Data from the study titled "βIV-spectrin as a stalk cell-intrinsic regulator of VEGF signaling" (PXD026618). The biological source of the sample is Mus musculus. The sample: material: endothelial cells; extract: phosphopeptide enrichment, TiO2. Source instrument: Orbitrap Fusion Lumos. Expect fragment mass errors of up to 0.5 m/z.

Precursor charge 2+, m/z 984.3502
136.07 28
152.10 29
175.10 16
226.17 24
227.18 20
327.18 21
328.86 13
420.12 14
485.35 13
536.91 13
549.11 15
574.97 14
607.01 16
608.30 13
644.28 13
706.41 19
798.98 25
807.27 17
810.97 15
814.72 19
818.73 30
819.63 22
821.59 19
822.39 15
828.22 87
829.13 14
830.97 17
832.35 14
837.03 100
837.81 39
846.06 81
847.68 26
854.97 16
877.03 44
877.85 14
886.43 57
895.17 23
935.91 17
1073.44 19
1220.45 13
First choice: none found